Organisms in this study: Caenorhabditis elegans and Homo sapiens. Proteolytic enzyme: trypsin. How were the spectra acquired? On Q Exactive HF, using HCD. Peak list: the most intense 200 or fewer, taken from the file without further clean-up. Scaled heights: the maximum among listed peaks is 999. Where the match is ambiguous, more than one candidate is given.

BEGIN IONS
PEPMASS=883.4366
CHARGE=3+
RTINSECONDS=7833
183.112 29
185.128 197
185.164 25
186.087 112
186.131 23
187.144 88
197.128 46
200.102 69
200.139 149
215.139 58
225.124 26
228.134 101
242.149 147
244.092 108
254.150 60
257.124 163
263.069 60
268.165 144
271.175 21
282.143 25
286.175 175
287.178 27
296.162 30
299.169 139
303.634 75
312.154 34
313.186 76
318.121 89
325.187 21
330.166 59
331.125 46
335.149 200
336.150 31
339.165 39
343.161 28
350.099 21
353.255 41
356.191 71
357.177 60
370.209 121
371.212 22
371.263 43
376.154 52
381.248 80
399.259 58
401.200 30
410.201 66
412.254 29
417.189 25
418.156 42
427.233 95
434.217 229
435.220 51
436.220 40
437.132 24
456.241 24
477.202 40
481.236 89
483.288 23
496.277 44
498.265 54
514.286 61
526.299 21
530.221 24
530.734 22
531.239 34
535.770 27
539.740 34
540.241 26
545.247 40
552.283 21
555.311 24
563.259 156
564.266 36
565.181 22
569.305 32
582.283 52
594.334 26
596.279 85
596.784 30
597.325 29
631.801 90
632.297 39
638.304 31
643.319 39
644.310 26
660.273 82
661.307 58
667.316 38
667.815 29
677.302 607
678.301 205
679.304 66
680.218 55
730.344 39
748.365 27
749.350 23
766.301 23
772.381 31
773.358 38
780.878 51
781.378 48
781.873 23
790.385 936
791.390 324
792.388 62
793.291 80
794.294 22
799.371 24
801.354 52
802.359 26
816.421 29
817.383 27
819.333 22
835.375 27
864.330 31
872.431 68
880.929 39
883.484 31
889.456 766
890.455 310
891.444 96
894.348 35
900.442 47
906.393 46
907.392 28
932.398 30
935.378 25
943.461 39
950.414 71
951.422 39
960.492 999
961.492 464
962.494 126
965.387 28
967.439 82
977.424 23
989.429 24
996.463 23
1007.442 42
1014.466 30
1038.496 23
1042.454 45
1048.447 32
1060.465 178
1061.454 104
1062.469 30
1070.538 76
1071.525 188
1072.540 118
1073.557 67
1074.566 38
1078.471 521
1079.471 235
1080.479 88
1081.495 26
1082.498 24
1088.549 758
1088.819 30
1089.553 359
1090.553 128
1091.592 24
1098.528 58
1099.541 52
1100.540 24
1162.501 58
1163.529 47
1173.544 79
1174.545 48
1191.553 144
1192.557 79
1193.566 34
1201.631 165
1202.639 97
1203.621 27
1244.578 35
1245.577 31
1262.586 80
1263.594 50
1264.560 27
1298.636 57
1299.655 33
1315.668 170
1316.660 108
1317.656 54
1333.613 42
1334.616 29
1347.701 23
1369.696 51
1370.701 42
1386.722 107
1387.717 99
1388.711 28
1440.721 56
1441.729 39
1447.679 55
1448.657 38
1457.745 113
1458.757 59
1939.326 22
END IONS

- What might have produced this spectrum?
  - IATLDM[+15.9949]SSDQIAANLQAVINEVC[+57.0215]R	near certain

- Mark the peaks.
    185.128 b2
  186.087 internal-AN
  186.131 b2 isotope
  187.144 internal-TL-CO
  197.128 internal-TL-H2O
  200.102 internal-QA
  200.139 internal-NL-CO
  215.139 internal-TL
  228.134 internal-NL
  242.149 internal-QI
  244.092 internal-DQ
  257.124 internal-AAN
  263.069 internal-DM[+15.9949]
  268.165 b3-H2O
  286.175 b3
  287.178 b3 isotope
  299.169 internal-ANL
  312.154 internal-TLD-H2O
  313.186 internal-QIA
  318.121 y2-NH3
  330.166 internal-TLD
  331.125 internal-SDQ
  335.149 y2
  336.150 y2 isotope
  343.161 internal-NEV
  350.099 internal-DM[+15.9949]S
  356.191 internal-NLQ
  357.177 internal-DQI
  370.209 internal-IAAN
  371.212 internal-IAAN isotope
  371.263 a4
  376.154 internal-LDM[+15.9949]
  381.248 b4-H2O
  399.259 b4
  401.200 internal-ATLD
  412.254 internal-LQAV
  417.189 y3-NH3
  418.156 internal-SSDQ
  434.217 y3
  435.220 y3 isotope
  437.132 internal-DM[+15.9949]SS
  456.241 internal-VINE
  477.202 internal-TLDM[+15.9949]
  496.277 b5-H2O
  514.286 b5
  535.770 y9-H2O^2+
  545.247 y4-H2O
  563.259 y4
  564.266 y4 isotope
  597.325 b6-CH4SO
  660.273 y5-NH3
  677.302 y5
  678.301 y5 isotope
  679.304 y5 2nd isotope
  730.344 b7-H2O
  772.381 y6-H2O
  773.358 y6-NH3
  790.385 y6
  791.390 y6 isotope
  792.388 y6 2nd isotope
  872.431 y7-NH3
  889.456 y7
  890.455 y7 isotope
  932.398 b9-H2O
  943.461 y8-NH3
  950.414 b9
  951.422 b9 isotope
  960.492 y8
  961.492 y8 isotope
  962.494 y8 2nd isotope
  1014.466 b10-CH4SO
  1060.465 b10-H2O
  1070.538 y9-H2O
  1071.525 y9-NH3
  1078.471 b10
  1079.471 b10 isotope
  1080.479 b10 2nd isotope
  1088.549 y9
  1089.553 y9 isotope
  1090.553 y9 2nd isotope
  1173.544 b11-H2O
  1174.545 b11-H2O isotope
  1191.553 b11
  1192.557 b11 isotope
  1193.566 b11 2nd isotope
  1201.631 y10
  1202.639 y10 isotope
  1244.578 b12-H2O
  1245.577 b12-H2O isotope
  1262.586 b12
  1263.594 b12 isotope
  1315.668 y11
  1316.660 y11 isotope
  1317.656 y11 2nd isotope
  1369.696 y12-NH3
  1370.701 y12-NH3 isotope
  1386.722 y12
  1387.717 y12 isotope
  1388.711 y12 2nd isotope
  1440.721 y13-NH3
  1441.729 y13-NH3 isotope
  1447.679 b14
  1457.745 y13
  1458.757 y13 isotope